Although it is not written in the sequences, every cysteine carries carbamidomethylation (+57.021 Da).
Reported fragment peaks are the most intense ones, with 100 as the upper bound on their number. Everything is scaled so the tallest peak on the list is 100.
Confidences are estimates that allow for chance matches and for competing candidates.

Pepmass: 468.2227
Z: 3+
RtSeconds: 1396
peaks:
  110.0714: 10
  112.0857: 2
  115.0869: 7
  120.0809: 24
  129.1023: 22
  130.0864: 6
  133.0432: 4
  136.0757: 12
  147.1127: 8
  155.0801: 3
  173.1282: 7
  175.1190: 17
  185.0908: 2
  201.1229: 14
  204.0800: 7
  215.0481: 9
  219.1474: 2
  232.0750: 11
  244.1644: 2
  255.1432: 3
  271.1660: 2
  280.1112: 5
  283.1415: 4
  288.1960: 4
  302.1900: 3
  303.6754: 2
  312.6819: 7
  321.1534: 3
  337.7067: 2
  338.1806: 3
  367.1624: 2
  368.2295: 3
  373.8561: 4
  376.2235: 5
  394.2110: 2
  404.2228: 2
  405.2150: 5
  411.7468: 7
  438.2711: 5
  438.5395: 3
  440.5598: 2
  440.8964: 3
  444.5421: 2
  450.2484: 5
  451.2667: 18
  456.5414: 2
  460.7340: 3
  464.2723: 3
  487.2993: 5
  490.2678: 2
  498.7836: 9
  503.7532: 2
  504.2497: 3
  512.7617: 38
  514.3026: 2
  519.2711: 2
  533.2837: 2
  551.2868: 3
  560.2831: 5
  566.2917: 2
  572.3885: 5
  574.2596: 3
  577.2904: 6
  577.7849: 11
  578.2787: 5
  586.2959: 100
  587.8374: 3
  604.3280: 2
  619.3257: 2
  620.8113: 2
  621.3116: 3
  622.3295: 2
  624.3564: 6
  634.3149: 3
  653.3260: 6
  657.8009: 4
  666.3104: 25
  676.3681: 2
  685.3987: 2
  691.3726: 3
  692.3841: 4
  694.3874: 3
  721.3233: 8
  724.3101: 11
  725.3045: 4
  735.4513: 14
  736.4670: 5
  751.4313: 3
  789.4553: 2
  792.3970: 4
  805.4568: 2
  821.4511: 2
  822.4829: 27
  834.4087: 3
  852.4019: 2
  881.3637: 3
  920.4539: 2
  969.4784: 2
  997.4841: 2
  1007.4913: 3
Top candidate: ACFSQRSDLYR (firm, 99%)
Modifications: only the fixed ones
Calculated mass: 1401.6459 Da
Bonds covered: 9 of 10
Residues whose order the peaks leave open: S4-Q5
Labelled peaks:
- 586.2959: y9^2
- 512.7617: y8^2
- 666.3104: y10^2
- 120.0809: Imm-F
- 451.2667: y3
- 175.1190: y1
- 136.0757: Imm-Y
- 577.7849: y9-NH3^2
- 232.0750: b2
- 204.0800: a2
- 653.3260: y5
- 577.2904: y9-H2O^2
- 405.2150: y6^2
- 792.3970: y6-NH3
- 657.8009: y10-NH3^2
- 133.0432: Imm-C(cam)
- 321.1534: y2-NH3
- 504.2497: y8-NH3^2
- 338.1806: y2
- 460.7340: y7-NH3^2
- 1007.4913: y8-NH3
- 566.2917: y4
- 112.0857: Imm-R-NH3
- 444.5421: y10^3
- 920.4539: y7-NH3
- 503.7532: y8-H2O^2
- 519.2711: int FSQR

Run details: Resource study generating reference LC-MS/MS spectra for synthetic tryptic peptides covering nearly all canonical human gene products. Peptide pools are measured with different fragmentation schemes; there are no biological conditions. Sample conditions: run type: standard. Fragmentation | HCD. No biological sample was used; the peptides were synthesised.